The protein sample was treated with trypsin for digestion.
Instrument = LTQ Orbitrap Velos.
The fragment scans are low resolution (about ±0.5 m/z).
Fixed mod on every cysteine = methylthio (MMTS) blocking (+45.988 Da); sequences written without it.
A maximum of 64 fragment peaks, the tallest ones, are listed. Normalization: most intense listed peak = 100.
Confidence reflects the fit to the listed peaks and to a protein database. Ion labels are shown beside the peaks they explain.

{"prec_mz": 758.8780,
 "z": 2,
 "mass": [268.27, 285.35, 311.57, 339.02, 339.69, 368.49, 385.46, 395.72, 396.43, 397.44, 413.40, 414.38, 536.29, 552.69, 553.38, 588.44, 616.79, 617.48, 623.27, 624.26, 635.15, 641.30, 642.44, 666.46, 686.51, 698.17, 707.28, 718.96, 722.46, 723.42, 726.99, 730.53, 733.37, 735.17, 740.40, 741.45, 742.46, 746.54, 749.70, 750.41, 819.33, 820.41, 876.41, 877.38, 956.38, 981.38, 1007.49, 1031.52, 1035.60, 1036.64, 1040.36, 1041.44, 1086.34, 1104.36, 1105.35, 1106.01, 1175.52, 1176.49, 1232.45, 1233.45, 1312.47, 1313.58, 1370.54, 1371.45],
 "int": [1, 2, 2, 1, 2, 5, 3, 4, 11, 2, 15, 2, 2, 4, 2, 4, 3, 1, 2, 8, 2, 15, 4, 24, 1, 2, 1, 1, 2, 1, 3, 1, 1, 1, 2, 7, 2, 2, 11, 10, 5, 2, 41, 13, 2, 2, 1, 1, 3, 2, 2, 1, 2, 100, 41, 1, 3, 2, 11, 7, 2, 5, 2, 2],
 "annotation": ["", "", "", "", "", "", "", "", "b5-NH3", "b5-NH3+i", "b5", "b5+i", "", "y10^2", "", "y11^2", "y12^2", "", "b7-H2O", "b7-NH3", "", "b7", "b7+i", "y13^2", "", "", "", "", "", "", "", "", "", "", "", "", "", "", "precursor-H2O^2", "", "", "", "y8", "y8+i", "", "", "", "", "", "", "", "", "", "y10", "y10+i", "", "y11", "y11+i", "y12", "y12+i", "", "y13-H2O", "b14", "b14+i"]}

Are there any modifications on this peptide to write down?
Yes, it carries oxidation on M12.

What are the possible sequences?
GQVGAPMPGSVM[+15.9949]EIK
Assignment confidence: confident

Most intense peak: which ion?
The peak at m/z 1104.36 is the ion y10, which here means the last 10 residues (PMPGSVMEIK), charge 1+.

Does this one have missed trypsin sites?
It has none.